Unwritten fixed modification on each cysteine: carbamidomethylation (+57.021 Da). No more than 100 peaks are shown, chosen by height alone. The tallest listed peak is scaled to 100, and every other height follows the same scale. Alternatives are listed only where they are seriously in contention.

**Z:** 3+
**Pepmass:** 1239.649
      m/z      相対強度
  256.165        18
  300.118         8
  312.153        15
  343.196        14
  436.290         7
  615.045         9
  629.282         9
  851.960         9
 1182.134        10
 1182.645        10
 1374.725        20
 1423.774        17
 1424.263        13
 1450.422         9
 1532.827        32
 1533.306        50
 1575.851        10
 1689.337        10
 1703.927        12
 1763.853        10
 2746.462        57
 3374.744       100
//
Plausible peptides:
1. LAASPDVSMVGLVDGVFLQDYPPTPIEVYQLARR (60%)
Peak assignments:
256.165  b3+
300.118  internal-SPD
312.153  internal-PDV
343.196  b4+
851.960  y14++
2746.462  y24+
3374.744  y30+

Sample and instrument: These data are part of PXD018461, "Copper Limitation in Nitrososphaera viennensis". The sample was prepared from Nitrososphaera viennensis EN76. Sample details: strain: EN76; material: cells; treatment: copper limitation (TETA chelator); time: 13 days; extract: TRIzol protein extract. Digestion was done with trypsin. Recorded on Q Exactive Plus. Peaks come from MaxQuant's processed lists, in which most multiply charged fragments are given as 1+.